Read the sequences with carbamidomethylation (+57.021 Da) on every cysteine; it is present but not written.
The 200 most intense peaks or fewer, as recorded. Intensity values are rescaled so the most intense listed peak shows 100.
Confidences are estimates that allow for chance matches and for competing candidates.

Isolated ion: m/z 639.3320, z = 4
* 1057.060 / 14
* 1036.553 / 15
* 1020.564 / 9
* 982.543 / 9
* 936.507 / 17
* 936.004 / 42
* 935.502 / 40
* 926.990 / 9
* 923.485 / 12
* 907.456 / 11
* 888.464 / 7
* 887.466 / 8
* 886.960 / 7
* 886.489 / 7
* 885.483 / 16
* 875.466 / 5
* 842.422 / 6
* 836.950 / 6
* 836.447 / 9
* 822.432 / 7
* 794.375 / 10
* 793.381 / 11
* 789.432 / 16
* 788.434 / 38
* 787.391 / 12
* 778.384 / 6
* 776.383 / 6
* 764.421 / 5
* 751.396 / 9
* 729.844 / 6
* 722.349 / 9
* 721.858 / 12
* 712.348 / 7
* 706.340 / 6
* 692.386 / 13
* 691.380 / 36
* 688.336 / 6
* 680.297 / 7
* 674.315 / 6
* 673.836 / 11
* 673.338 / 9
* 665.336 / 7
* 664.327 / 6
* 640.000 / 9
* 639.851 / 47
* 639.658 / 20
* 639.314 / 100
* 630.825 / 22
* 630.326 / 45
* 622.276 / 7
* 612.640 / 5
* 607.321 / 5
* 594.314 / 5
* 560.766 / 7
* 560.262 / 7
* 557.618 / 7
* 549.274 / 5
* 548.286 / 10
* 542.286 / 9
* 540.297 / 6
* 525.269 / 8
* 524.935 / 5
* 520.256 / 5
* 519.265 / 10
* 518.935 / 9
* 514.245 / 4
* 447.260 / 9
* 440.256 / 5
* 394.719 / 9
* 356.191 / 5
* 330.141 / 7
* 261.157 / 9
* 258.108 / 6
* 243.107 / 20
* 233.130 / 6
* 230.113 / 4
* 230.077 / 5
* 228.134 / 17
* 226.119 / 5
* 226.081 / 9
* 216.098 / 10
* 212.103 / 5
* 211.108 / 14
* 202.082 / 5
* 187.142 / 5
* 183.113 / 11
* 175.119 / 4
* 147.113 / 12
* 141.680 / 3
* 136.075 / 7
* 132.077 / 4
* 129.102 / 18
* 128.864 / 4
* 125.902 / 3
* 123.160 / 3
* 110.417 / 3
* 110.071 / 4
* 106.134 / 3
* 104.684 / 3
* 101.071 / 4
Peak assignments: 147.113 -> y1, 261.157 -> y2, 447.260 -> y4, 594.314 -> y5, 691.380 -> y6, 788.434 -> y7, 394.719 -> y7^2, 885.483 -> y8, 982.543 -> y9, 540.297 -> y10^2, 751.396 -> y13^2, 836.447 -> y15^2, 886.960 -> y16^2, 935.502 -> y17^2, 228.134 -> b2, 524.935 -> b14^3, 129.102 -> y1-H2O, 926.990 -> y17-NH3^2, 211.108 -> b2-NH3, 665.336 -> b12-NH3^2, 729.844 -> b13-NH3^2, 778.384 -> b14-NH3^2, 923.485 -> b17-H2O^2, 330.141 -> internal NSQ, 101.071 -> immonium Q, 110.071 -> immonium H, 525.269 -> b14^3 13C, 692.386 -> y6 13C, 789.432 -> y7 13C, 836.950 -> y15^2 13C, 886.489 -> y8 13C, 887.466 -> y16^2 13C, 936.004 -> y17^2 13C, 936.507 -> y17^2 13C2
Candidate: INSQNQPTGIHREPPPPPFSVNK
How sure: confident, 99%
Mods: none
Share of listed intensity explained: 40%
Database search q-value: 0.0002
Protein: Inositol polyphosphate 5-phosphatase OCRL (OCRL, Q01968)
Location: 164-186
Protein's organism: Homo sapiens
Residues the ladder does not order: I1-N2, S3-Q6, G9-I10, H11-E13, S20-V21

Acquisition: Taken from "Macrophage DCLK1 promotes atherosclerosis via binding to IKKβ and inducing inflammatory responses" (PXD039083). The sample analysed here came from Homo sapiens. Conditions of this sample: strain: HEK293T; material: cell lysate immunoprecipitate; genotype: Flag-DCLK1 overexpression; extract: co-immunoprecipitation. Digestion was done with trypsin. The spectra come from Q Exactive Plus, and fragmentation was by HCD.